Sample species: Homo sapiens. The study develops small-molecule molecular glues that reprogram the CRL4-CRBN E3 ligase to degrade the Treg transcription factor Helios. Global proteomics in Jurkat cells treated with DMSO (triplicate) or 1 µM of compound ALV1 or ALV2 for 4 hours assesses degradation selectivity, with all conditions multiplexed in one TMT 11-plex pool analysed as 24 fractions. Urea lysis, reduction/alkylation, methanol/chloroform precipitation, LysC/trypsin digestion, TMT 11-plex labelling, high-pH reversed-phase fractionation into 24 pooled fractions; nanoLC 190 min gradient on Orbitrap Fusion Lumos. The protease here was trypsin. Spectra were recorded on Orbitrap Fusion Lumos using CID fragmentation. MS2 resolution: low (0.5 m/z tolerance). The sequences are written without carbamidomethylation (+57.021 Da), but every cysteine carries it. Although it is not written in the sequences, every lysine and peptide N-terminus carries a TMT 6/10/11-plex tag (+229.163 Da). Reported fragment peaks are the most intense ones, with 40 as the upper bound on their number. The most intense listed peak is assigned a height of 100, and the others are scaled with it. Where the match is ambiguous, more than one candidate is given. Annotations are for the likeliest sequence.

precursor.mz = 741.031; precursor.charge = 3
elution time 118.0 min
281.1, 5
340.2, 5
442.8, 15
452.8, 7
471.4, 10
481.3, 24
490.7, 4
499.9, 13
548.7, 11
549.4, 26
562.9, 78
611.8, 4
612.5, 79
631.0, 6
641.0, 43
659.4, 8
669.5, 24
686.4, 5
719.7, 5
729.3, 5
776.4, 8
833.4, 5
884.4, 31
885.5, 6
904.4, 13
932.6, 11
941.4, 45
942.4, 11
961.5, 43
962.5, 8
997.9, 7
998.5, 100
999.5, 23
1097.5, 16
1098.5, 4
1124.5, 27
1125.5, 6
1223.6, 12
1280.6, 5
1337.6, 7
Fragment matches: y10 998.5, b9++ 612.5, b8++ 562.9, y9 or b16++ 941.4, b7 961.5, b10++ 641.0, y8 884.4, b8 1124.5, y11++ 549.4, b7++ 481.3, b11++ 669.5, y10 13C 999.5, y11 1097.5, y8++ 442.8, b6 904.4, y10++ 499.9, b9 1223.6, b16-H2O++ 932.6, y9++ 471.4, b4 776.4, y13++ 659.4, b7 13C 962.5, b11 1337.6, b6++ 452.8, b17++ 997.9, b8 13C 1125.5, y12++ 631.0, y8 13C 885.5, b10 1280.6, b5 833.4, y3 340.2, y6 686.4, y10-H2O++ 490.7, y11 13C 1098.5
Candidate sequences:
  ICCIGAGYVGGPTCSVIAH (99%)
Mods: only the fixed ones
Theoretical neutral mass: 2220.0693 Da
Backbone bonds with an ion: 11 of 18
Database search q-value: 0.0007
Species: Homo sapiens
Cleavage: one end was not made by the enzyme